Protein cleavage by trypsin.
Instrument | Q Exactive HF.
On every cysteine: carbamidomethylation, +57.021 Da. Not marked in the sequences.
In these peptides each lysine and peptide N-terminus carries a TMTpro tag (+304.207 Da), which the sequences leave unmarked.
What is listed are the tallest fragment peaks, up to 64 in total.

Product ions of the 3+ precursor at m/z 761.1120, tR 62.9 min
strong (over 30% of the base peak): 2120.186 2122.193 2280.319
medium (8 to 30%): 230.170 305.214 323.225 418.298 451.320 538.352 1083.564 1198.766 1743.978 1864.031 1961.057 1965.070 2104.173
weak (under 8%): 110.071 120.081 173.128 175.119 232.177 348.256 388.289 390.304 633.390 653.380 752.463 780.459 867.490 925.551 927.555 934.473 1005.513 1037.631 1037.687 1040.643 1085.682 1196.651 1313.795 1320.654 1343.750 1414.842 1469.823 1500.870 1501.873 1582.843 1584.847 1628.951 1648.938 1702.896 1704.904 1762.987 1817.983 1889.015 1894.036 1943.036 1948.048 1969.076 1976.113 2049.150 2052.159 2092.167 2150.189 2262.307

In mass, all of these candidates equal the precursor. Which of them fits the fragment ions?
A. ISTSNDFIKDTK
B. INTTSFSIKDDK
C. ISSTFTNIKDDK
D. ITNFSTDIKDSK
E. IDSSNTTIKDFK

D. Compare the matched b and y ions: 3 for A, 6 for B, 3 for C, 19 for D and 3 for E.

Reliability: high
Annotation:
* 120.081 = imm. F
* 305.214 = whole tag
* 390.304 = a1
* 418.298 = b1
* 451.320 = y1
* 538.352 = y2
* 633.390 = b3
* 653.380 = y3
* 752.463 = a4
* 780.459 = b4
* 867.490 = b5
* 1083.564 = b7
* 1085.682 = y4
* 1196.651 = b8
* 1198.766 = y5
* 1313.795 = y6
* 1414.842 = y7
* 1501.873 = y8
* 1628.951 = b9
* 1648.938 = y9
* 1743.978 = b10
* 1762.987 = y10
* 1864.031 = y11